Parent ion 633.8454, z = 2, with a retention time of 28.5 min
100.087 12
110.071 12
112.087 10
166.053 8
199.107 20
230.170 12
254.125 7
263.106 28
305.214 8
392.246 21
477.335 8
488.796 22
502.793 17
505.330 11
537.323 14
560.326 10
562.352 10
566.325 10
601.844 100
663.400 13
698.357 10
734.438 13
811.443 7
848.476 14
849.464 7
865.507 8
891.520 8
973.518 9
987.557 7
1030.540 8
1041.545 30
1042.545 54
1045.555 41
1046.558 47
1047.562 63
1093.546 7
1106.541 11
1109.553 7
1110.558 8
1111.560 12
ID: [TMTpro]-SIGTANRPM[Oxidation]
Conf.: firm
Mods: a TMTpro tag on the N-terminus and oxidation on M9; Theoretical neutral mass: 1265.6723 Da; Precursor mass error: +3.1 ppm; Cleavages seen: 8 of 8; Protein: Interleukin enhancer-binding factor 3 (ILF3, Q12906); Protein positions: 258-266; Protein's organism: Homo sapiens; Observed mass: 1265.676 Da
Annotated peaks: 112.087 is imm(R-NH3), 166.053 is y1, 199.107 is y2-CH4SO, 263.106 is y2, 305.214 is cleaved tag, 392.246 is b1, 477.335 is a2, 502.793 is b7^2, 505.330 is b2, 562.352 is b3, 601.844 is p-CH4SO^2, 663.400 is b4, 698.357 is y7-CH4SO, 734.438 is b5, 811.443 is y8-CH4SO, 848.476 is b6, 987.557 is b7-NH3

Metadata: Species: Homo sapiens. Time-resolved IMPRINTS-CETSA (thermal shift proteomics) study of PC3 prostate cancer cells treated with 1 mM gemfibrozil, to find proteins whose thermal stability changes over time after treatment. DMSO control and four treatment times (30 min, 2 h, 6 h, 12 h) in three biological replicates were TMT16-multiplexed per heating temperature and fractionated before LC-MS. Conditions of this sample: strain: PC3; fraction: 7. Digestion enzyme: trypsin. Fragmentation by HCD; spectra measured on Q Exactive.